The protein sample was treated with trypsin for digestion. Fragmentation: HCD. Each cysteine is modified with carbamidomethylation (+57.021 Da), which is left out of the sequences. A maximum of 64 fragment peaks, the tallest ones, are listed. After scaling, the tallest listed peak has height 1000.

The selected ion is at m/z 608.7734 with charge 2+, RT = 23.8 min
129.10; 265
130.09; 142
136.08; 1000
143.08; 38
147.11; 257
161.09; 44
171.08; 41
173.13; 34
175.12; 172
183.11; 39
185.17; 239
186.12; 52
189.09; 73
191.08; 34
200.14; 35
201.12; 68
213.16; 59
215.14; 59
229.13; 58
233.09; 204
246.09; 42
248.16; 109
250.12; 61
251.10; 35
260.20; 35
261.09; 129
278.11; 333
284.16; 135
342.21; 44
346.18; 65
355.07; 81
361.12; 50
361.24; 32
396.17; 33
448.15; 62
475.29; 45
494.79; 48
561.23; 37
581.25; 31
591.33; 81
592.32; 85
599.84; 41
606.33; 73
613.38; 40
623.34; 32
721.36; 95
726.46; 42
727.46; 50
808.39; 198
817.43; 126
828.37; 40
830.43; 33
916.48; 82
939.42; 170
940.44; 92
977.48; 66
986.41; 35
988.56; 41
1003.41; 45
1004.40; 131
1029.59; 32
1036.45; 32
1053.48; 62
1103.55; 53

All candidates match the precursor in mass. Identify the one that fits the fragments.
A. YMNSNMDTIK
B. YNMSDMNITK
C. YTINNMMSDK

Choice B (YNMSDMNITK).

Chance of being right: 99%
Labelled peaks:
147.11	y1
248.16	y2
361.24	y3
475.29	y4
606.33	y5
721.36	y6
808.39	y7
939.42	y8
1053.48	y9
278.11	b2
129.10	y1-H2O
130.09	y1-NH3
1036.45	y9-NH3
261.09	b2-NH3
250.12	a2
215.14	int. IT
246.09	int. NM
361.12	int. DMN
448.15	int. NMSD
136.08	immonium Y